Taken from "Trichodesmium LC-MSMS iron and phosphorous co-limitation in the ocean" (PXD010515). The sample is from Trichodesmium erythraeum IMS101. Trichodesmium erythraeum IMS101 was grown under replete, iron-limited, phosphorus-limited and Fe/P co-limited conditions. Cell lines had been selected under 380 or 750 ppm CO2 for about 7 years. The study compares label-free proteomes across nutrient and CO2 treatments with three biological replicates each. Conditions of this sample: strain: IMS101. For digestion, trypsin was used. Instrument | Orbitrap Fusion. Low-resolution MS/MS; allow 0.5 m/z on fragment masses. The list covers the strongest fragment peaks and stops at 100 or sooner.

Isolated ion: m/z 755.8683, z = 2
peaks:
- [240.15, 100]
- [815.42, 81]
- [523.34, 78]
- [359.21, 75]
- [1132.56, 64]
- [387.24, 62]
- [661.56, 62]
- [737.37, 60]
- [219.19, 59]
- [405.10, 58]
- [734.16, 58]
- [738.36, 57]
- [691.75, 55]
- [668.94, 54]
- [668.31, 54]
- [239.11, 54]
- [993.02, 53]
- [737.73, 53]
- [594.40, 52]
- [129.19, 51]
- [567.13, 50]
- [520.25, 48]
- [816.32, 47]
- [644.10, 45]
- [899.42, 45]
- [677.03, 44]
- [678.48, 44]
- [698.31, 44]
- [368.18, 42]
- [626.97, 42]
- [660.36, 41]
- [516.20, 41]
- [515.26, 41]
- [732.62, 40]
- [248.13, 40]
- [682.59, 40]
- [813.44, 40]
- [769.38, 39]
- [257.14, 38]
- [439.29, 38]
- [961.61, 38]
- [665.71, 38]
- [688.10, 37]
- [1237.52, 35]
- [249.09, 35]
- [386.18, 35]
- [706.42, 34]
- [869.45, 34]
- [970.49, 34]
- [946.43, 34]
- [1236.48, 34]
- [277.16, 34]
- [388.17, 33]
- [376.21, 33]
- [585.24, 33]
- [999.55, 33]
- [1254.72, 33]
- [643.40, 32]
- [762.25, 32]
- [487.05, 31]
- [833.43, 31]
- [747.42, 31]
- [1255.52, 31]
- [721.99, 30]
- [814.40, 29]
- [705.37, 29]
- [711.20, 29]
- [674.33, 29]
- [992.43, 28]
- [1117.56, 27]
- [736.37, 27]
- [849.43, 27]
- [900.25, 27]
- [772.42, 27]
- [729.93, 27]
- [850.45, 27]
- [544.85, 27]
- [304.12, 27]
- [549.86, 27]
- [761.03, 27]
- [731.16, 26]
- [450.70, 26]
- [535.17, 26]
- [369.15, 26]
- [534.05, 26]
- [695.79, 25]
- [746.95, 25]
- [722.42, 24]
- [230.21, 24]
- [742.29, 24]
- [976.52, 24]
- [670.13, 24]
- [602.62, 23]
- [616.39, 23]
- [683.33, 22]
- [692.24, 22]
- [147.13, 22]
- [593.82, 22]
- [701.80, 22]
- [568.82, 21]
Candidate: QQFEQQQAFQTK
Conf.: 0.98
Modifications: none | Elemental formula: C66H99N19O22 | Calculated mass: 1509.7212 Da | Precursor error: +0.6 ppm | Explained intensity: 17% | Bond coverage: 7 of 11 | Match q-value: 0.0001 | Species: Trichodesmium erythraeum | Observed mass: 1509.722 Da
Interpreted peaks:
129.19 → y1-H2O
147.13 → y1
230.21 → y2-H2O
248.13 → y2
257.14 → b2
376.21 → y3 or a3
387.24 → b3-NH3
515.26 → b4-H2O
523.34 → y4
594.40 → y5
692.24 → y11++
705.37 → y6-NH3
722.42 → y6
746.95 → precursor-H2O++
772.42 → b6-NH3
1117.56 → b9-H2O
1254.72 → y10